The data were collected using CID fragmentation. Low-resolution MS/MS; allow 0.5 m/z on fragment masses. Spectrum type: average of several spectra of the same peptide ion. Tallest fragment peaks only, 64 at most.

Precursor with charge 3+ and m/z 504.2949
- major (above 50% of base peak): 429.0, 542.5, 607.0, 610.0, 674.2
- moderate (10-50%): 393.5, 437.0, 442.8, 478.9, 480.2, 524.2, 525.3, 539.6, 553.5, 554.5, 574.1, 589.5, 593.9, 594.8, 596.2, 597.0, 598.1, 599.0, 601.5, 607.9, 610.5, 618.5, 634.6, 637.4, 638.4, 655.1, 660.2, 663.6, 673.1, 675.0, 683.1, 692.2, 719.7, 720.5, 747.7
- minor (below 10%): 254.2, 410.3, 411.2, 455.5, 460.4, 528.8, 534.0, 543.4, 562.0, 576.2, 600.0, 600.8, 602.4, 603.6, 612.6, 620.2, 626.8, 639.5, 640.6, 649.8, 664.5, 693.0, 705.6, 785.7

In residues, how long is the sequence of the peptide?
Number of residues: 13.

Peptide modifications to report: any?
No, none.

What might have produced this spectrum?
QGLENIAQRLLQK
Confidence: secure

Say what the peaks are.
y6 785.7
y6²⁺ 393.5
y7²⁺ 429.0
y9²⁺ 542.5
y10²⁺ 607.0
y11²⁺ 663.6
y12²⁺ 692.2
b4-H2O 410.3
b4-NH3 411.2
b5-H2O 524.2
b10-H2O²⁺ 553.5
b11-H2O²⁺ 610.0
b12²⁺ or y12-H2O²⁺ 683.1

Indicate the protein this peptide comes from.
Mitochondrial inner membrane m-AAA protease component yta12 (yta12, Q9HGM3), residues 708 to 720.

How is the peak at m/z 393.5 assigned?
The m/z 393.5 peak is y6²⁺, meaning the last 6 residues (QRLLQK), charge 2+.